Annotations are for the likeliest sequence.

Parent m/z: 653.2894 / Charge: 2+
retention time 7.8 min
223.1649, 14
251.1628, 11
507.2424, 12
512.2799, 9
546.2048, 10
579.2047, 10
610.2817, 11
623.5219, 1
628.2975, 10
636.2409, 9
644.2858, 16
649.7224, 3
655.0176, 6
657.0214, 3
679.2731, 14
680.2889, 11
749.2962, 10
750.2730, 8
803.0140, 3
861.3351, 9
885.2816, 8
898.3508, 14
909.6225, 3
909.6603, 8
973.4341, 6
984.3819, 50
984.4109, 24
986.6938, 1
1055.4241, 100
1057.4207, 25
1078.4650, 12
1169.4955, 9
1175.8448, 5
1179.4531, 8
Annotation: 507.24 -> y4, 679.27 -> y6, 984.38 -> y9, 1055.42 -> y10, 749.30 -> y7-NH3, 644.29 -> precursor-H2O²⁺
What it could be:
1. HLASMSGDSNMR - very likely
PTMs: none; Error: +3.1 ppm; Explained intensity: 45%; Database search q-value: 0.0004

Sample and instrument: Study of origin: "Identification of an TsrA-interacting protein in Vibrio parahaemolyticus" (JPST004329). Sample details: organism: Vibrio parahaemolyticus; strain: RIMD2210633. Enzyme used for proteolysis: trypsin.